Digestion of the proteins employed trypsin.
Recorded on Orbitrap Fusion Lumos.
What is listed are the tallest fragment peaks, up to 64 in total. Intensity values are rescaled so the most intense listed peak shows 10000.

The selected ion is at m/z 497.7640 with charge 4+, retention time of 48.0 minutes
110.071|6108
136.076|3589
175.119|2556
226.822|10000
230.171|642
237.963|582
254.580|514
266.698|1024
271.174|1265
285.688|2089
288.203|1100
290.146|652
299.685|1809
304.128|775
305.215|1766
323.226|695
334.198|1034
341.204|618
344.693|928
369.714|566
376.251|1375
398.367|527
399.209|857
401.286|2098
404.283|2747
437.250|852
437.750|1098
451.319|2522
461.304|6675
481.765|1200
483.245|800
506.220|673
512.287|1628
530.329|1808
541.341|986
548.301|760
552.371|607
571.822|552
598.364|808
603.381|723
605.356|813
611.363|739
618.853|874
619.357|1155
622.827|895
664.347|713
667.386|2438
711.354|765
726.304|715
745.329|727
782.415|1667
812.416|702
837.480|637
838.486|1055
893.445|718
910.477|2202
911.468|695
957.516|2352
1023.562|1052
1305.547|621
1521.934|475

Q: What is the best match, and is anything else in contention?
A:
#1 (tmtpro)-VGHM(ox)GYIQDHELIR, 99%

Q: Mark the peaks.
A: 110.071: H immonium, 136.076: Y immonium, 175.119: y(1), 271.174: y(2)-NH3, 288.203: y(2), 299.685: b(3)²⁺, 305.215: cleaved tag, 334.198: y(5)²⁺, 401.286: y(3), 404.283: b(1), 461.304: b(2), 481.765: precursor-CH4SO⁴⁺, 483.245: b(6)²⁺, 512.287: y(8)²⁺, 530.329: y(4), 598.364: b(3), 667.386: y(5), 782.415: y(6), 893.445: y(7)-NH3, 910.477: y(7), 1023.562: y(8)

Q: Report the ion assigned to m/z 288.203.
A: Ion y(2) is the peak at m/z 288.203: the last 2 residues (IR), charge 1+.